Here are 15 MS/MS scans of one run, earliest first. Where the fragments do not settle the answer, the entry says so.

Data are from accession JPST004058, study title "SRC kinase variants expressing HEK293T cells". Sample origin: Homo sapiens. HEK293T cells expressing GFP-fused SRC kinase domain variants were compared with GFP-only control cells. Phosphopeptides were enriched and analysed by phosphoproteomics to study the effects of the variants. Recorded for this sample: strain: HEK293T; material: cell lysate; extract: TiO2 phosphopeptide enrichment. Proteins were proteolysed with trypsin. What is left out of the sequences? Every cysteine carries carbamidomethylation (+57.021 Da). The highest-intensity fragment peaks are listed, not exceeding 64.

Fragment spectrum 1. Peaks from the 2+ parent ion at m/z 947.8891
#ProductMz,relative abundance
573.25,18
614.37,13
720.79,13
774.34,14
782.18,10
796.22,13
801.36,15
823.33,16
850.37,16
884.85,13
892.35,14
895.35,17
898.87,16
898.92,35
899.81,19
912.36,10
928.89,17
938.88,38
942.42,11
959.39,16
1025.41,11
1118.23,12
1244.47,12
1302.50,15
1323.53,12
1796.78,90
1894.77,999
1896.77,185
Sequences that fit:
* KAEEDPEAADS[+79.9663]GEPQNK: 60%
Measured neutral mass: 1893.764 Da
Interpreted peaks:
  1025.41 y(9)
  573.25 b(5)
  898.92 p-H3PO4++
  938.88 p-H2O++
  1894.77 p

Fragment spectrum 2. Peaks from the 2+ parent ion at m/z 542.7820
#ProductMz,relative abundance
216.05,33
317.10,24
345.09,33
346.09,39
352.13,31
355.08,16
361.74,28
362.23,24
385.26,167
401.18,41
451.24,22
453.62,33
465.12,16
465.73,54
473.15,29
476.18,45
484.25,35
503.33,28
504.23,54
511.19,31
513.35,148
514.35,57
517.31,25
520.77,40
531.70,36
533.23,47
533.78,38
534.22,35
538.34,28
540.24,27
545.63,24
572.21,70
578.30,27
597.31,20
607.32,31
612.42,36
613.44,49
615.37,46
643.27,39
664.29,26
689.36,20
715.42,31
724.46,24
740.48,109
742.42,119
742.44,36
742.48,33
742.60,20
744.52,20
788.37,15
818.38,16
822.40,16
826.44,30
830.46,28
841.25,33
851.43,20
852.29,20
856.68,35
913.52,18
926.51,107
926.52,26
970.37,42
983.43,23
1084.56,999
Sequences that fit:
* TY[+79.9663]QVKPIR: 98%
Protein: Methionine aminopeptidase 2 (METAP2, P50579); Measured neutral mass: 1083.549 Da
Interpreted peaks:
  385.26 y(3)
  513.35 y(4)
  612.42 y(5)
  740.48 y(6)
  345.09 b(2)
  473.15 b(3)
  572.21 b(4)
  362.23 y(6)-NH3++
  317.10 a(2)
  533.78 p-H2O++
  1084.56 p

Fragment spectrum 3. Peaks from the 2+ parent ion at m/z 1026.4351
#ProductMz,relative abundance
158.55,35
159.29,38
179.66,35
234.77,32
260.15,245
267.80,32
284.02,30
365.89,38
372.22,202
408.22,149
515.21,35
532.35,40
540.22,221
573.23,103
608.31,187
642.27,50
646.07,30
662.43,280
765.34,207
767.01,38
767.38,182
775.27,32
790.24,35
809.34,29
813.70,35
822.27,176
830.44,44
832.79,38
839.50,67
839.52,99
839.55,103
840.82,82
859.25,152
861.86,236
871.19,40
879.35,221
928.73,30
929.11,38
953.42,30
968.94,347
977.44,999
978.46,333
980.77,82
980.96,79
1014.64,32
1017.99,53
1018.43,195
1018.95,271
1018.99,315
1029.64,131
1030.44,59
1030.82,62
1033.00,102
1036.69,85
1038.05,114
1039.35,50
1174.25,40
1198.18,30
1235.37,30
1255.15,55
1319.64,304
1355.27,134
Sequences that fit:
* MKT[+79.9663]PVQYSQQQNS[+79.9663]PQK: 45%
* MKT[+79.9663]PVQYS[+79.9663]QQQNSPQK: 5%
* MKT[+79.9663]PVQY[+79.9663]SQQQNSPQK: 5%
Measured neutral mass: 2050.856 Da
Interpreted peaks (first sequence):
  372.22 y(3)
  260.15 b(2)
  765.34 b(6)
  840.82 b(13)++
  977.44 p-H3PO4++

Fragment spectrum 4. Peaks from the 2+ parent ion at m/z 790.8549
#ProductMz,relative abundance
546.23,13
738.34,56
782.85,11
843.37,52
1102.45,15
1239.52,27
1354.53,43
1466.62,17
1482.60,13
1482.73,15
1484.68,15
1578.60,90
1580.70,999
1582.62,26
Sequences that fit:
* IIDHSGDPAEGVY[+79.9663]K: 90%
Protein: Nephrocystin-3 (NPHP3, Q7Z494); Measured neutral mass: 1579.695 Da
Interpreted peaks:
  546.23 y(4)
  843.37 y(7)
  1102.45 y(10)
  1239.52 y(11)
  1354.53 y(12)
  738.34 b(7)
  1580.70 p

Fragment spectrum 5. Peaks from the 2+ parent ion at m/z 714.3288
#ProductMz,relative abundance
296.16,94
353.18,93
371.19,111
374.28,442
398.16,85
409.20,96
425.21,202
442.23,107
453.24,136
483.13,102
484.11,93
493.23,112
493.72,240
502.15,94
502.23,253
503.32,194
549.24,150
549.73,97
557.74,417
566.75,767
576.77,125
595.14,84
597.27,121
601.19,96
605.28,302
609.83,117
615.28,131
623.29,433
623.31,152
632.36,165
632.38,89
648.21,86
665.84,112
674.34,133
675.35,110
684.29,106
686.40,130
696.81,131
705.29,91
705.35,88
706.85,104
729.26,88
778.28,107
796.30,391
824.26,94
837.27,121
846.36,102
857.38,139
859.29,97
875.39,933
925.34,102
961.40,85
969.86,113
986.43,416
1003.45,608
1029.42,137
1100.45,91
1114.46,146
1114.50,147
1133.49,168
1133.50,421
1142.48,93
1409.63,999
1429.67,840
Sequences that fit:
* [-17.0265]-QALEQY[+79.9663]EEVKK: 99%
Protein: Switch-associated protein 70 (SWAP70, Q9UH65); Measured neutral mass: 1426.643 Da
Interpreted peaks:
  374.28 y(3)
  503.32 y(4)
  632.36 y(5)
  875.39 y(6)
  1003.45 y(7)
  502.23 y(7)++
  566.75 y(8)++
  623.29 y(9)++
  296.16 b(3)
  425.21 b(4)
  796.30 b(6)
  925.34 b(7)
  857.38 y(6)-H2O
  986.43 y(7)-NH3
  493.23 y(7)-H2O++
  493.72 y(7)-NH3++
  1114.50 y(8)-H2O
  557.74 y(8)-H2O++
  778.28 b(6)-H2O
  353.18 internal LEQ-H2O
  371.19 internal LEQ
  442.23 internal ALEQ

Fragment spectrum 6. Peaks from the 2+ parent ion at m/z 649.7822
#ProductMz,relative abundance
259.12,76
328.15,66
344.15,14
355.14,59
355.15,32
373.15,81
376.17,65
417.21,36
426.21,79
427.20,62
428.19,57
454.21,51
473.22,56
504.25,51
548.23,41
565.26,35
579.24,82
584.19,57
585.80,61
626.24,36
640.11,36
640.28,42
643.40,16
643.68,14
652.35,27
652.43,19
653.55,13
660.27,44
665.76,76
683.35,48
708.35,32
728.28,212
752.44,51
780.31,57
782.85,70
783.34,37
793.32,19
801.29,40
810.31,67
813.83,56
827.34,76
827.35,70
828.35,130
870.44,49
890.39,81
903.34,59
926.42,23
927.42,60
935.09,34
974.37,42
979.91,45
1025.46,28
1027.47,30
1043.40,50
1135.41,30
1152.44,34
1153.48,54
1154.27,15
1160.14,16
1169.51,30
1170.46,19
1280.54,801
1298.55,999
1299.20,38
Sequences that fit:
* EGWVVHY[+79.9663]SNK: 98%
Protein: Serine/threonine-protein kinase D2 (PRKD2, Q9BZL6); Measured neutral mass: 1297.550 Da
Interpreted peaks:
  728.28 y(5)
  827.34 y(6)
  926.42 y(7)
  1169.51 y(9)
  373.15 b(3)
  708.35 b(6)
  1152.44 b(9)
  810.31 y(6)-NH3
  548.23 y(8)-NH3++
  355.14 b(3)-H2O
  454.21 b(4)-H2O
  1135.41 b(9)-NH3
  1298.55 p

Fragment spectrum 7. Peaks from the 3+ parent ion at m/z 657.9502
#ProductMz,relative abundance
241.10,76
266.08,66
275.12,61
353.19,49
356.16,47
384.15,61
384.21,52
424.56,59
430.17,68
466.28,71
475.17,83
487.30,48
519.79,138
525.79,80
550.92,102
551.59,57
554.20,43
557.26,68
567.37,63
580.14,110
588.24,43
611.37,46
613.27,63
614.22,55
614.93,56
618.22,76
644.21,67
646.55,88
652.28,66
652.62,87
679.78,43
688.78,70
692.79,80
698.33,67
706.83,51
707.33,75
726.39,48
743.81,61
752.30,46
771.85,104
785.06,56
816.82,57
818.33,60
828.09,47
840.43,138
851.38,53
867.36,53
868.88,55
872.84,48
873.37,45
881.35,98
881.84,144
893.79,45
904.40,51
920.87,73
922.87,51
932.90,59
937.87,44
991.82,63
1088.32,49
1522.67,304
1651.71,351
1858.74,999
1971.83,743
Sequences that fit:
* LPEEEAECY[+79.9663]FHSRPK: 85%
Protein: Pyridoxine-5'-phosphate oxidase (PNPO, Q9NVS9); Measured neutral mass: 1970.829 Da
Interpreted peaks:
  487.30 y(4)
  752.30 y(11)++
  816.82 y(12)++
  881.35 y(13)++
  1858.74 y(14)
  872.84 y(13)-NH3++
  920.87 y(14)-H2O++
  1971.83 p

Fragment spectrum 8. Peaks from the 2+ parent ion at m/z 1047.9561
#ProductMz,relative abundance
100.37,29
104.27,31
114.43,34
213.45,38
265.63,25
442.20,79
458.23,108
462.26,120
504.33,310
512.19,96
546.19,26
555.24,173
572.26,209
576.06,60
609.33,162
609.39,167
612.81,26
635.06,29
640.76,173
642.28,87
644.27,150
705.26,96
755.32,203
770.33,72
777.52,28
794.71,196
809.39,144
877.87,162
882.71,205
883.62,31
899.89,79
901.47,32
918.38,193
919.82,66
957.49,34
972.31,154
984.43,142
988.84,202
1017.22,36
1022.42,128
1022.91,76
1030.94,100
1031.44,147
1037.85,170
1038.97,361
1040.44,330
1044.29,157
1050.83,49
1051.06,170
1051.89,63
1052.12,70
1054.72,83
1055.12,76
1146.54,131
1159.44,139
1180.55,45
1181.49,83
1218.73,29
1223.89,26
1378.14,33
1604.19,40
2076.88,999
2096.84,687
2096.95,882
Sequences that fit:
* QTIDNSQGAY[+79.9663]QEAFDISK: 75%
* QTIDNSQGAYQEAFDIS[+79.9663]K: 10%
Protein: 14-3-3 protein theta (YWHAQ, P27348); Measured neutral mass: 2093.898 Da
Interpreted peaks (first sequence):
  462.26 y(4)
  609.33 y(5)
  809.39 y(7)
  458.23 b(4)
  572.26 b(5)
  555.24 b(5)-NH3
  642.28 b(6)-NH3
  770.33 b(7)-NH3

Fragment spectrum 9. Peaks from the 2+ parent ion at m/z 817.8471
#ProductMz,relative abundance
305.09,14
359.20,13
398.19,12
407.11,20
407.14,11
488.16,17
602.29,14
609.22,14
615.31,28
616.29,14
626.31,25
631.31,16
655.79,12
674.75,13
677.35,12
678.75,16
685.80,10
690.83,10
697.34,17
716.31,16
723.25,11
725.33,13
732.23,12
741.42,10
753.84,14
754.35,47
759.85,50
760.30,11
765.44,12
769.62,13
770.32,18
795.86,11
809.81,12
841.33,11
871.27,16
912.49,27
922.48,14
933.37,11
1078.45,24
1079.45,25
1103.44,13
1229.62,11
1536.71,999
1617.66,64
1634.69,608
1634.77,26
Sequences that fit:
* S[+79.9663]SESDHFSYVQLR: 75%
* SS[+79.9663]ESDHFSYVQLR: 15%
Protein: Calmin (CLMN, Q96JQ2); Measured neutral mass: 1633.680 Da
Interpreted peaks (first sequence):
  765.44 y(6)
  912.49 y(7)
  626.31 y(10)++
  690.83 y(11)++
  725.33 y(12)-H2O++
  488.16 b(5)-H3PO4
  1634.69 p

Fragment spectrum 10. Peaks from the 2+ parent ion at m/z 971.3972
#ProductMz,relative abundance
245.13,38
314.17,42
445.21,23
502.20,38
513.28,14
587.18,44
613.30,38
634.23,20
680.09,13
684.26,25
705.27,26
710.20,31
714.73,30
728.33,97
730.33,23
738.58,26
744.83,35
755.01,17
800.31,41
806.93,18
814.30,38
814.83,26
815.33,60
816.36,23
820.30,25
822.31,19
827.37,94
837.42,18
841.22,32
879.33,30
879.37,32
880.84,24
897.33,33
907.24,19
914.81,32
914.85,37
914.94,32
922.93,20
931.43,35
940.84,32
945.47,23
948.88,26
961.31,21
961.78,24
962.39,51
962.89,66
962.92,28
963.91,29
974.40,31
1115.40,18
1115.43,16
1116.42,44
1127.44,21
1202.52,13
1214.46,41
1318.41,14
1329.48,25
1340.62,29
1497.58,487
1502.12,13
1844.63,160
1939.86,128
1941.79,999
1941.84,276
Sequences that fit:
* LAEMPADSGY[+79.9663]PAY[+79.9663]LGAR: 99%
Protein: V-type proton ATPase catalytic subunit A (ATP6V1A, P38606); Measured neutral mass: 1940.780 Da
Interpreted peaks:
  730.33 y(6)
  827.37 y(7)
  1127.44 y(9)
  1214.46 y(10)
  1329.48 y(11)
  1497.58 y(13)
  879.33 y(15)++
  914.85 y(16)++
  314.17 b(3)
  445.21 b(4)
  613.30 b(6)
  728.33 b(7)
  1115.40 b(10)
  962.39 p-H2O++
  962.89 p-NH3++
  1941.79 p

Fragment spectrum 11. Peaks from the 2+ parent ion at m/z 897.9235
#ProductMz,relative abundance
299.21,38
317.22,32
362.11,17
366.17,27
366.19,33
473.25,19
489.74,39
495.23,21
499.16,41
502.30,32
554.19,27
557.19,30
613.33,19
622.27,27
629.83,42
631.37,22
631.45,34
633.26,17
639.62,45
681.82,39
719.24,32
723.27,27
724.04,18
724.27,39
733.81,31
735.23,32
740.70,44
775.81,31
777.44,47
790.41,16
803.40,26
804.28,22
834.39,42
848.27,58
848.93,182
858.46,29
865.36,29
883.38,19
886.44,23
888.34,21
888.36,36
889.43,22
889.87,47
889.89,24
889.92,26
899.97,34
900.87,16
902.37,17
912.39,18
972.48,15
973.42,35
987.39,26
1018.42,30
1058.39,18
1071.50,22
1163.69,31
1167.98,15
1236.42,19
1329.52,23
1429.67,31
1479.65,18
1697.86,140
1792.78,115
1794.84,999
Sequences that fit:
* HEVS[+79.9663]GETVVFQGGALGK: 70%
* HEVSGET[+79.9663]VVFQGGALGK: 20%
Protein: Proteasome adapter and scaffold protein ECM29 (ECPAS, Q5VYK3); Measured neutral mass: 1793.832 Da
Interpreted peaks (first sequence):
  317.22 y(3)
  502.30 y(6)
  777.44 y(8)
  1429.67 y(14)
  366.17 b(3)
  719.24 b(6)
  1018.42 b(9)
  299.21 y(3)-H2O
  613.33 y(7)-NH3
  848.93 p-H3PO4++
  1794.84 p

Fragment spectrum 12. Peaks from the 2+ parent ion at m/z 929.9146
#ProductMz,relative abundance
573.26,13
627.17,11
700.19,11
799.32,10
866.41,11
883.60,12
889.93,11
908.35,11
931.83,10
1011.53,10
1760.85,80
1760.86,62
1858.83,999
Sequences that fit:
* RSSWSS[+79.9663]DEGIGEVLEK: 15%
* RSSWS[+79.9663]SDEGIGEVLEK: 15%
* RSS[+79.9663]WSSDEGIGEVLEK: 15%
* RS[+79.9663]SWSSDEGIGEVLEK: 15%
Measured neutral mass: 1857.815 Da
Interpreted peaks (first sequence):
  1858.83 p

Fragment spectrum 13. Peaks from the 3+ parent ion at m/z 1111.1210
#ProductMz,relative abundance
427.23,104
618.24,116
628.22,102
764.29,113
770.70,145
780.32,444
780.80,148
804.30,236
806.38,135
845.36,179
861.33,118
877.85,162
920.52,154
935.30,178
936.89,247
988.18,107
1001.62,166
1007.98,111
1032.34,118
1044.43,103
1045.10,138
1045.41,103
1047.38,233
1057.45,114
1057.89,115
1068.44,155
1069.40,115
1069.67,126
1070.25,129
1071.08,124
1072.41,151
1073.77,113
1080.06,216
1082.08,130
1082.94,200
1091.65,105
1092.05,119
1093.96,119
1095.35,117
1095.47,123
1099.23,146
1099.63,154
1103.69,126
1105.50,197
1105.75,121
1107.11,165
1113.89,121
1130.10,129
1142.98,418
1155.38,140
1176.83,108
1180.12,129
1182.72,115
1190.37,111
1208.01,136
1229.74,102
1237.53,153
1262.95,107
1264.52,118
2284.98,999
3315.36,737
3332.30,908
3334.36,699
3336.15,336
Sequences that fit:
* DGDTQTDAGGEPDSLGQQPTDTPY[+79.9663]EWDLDK: 60%
Measured neutral mass: 3330.341 Da
Interpreted peaks:
  780.32 y(12)++
  936.89 y(15)++
  2284.98 y(19)
  1142.98 y(19)++
  1264.52 y(22)++
  618.24 b(6)
  804.30 b(8)
  861.33 b(9)
  1047.38 b(11)
  427.23 internal LGQQ

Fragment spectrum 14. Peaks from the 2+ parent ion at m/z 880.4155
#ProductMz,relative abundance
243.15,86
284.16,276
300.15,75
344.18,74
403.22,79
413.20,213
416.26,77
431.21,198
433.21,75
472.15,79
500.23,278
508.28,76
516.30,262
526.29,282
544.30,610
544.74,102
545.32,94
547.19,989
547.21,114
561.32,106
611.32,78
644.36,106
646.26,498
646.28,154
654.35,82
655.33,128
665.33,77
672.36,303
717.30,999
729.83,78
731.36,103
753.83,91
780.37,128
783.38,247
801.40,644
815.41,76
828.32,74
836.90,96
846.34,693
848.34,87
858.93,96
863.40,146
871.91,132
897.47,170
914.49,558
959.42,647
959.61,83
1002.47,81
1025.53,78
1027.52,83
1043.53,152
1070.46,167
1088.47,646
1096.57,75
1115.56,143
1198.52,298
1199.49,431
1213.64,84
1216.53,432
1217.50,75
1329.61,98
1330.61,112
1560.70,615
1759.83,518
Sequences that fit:
* SLTELQELEAVY[+79.9663]ER: 99%
Protein: Conserved oligomeric Golgi complex subunit 4 (COG4, Q9H9E3); Measured neutral mass: 1758.816 Da
Interpreted peaks:
  547.19 y(3)
  646.26 y(4)
  717.30 y(5)
  846.34 y(6)
  959.42 y(7)
  1088.47 y(8)
  544.74 y(8)++
  1216.53 y(9)
  1329.61 y(10)
  729.83 y(11)++
  780.37 y(12)++
  836.90 y(13)++
  431.21 b(4)
  544.30 b(5)
  672.36 b(6)
  801.40 b(7)
  914.49 b(8)
  1043.53 b(9)
  1213.64 b(11)
  828.32 y(6)-H2O
  1070.46 y(8)-H2O
  1198.52 y(9)-H2O
  1199.49 y(9)-NH3
  284.16 b(3)-H2O
  413.20 b(4)-H2O
  526.29 b(5)-H2O
  654.35 b(6)-H2O
  655.33 b(6)-NH3
  783.38 b(7)-H2O
  897.47 b(8)-NH3
  1025.53 b(9)-H2O
  403.22 a(4)
  516.30 a(5)
  871.91 p-NH3++
  300.15 internal EAV
  472.15 internal VY[+79.9663]E
  1330.61 y(10) 13C

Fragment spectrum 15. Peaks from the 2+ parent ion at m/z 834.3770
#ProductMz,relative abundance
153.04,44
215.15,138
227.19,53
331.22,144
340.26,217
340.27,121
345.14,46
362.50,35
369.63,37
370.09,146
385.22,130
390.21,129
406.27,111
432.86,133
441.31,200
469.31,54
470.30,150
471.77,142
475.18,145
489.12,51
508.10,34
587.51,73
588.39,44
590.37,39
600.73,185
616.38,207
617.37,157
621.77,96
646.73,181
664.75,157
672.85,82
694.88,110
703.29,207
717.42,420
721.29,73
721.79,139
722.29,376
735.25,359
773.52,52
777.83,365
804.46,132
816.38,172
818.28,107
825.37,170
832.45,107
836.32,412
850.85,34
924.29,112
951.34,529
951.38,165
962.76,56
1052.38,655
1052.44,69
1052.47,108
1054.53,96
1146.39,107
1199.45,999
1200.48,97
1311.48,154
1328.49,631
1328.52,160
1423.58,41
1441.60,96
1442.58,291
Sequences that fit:
* LLLEFTDTSY[+79.9663]EEK: 99%
Protein: Glutathione S-transferase Mu 3 (GSTM3, P21266); Measured neutral mass: 1666.739 Da
Interpreted peaks:
  735.25 y(5)
  836.32 y(6)
  951.34 y(7)
  1052.38 y(8)
  1199.45 y(9)
  1328.49 y(10)
  664.75 y(10)++
  1441.60 y(11)
  721.29 y(11)++
  777.83 y(12)++
  340.26 b(3)
  469.31 b(4)
  616.38 b(5)
  717.42 b(6)
  832.45 b(7)
  818.28 y(6)-H2O
  1311.48 y(10)-NH3
  1423.58 y(11)-H2O
  441.31 a(4)
  804.46 a(7)
  825.37 p-H2O++
  390.21 internal LEF